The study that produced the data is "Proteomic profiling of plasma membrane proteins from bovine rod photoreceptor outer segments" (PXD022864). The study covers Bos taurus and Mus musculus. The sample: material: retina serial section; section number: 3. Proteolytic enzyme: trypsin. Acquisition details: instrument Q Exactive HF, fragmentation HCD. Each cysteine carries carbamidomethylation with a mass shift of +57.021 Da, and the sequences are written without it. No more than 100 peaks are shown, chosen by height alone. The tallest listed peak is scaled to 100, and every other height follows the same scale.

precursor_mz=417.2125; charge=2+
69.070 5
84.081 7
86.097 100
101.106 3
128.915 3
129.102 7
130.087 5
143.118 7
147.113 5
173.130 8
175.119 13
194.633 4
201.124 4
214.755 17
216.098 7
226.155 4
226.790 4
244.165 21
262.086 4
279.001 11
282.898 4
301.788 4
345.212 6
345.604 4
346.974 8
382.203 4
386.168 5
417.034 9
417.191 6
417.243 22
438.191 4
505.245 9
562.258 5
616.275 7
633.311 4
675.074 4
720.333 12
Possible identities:
1. ISQCTPK 0.99
Modified residues: only the fixed ones
Intensity explained: 60%
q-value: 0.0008
Observed mass: 832.410 Da
Termini: one end was not made by the enzyme
Stretches of unproven order: none
Peak annotations: K-NH3 immonium (84.08) | L/I immonium (86.10) | K immonium (101.11) | y1-H2O (129.10) | y1-NH3 (130.09) | y1 (147.11) | a2 (173.13) | b2 (201.12) | int(SQ) (216.10) | y2-H2O (226.16) | y2 (244.17) | int(CT) (262.09) | y3 (345.21) | y4 (505.25) | y5-NH3 (616.28) | y5 (633.31) | y6 (720.33)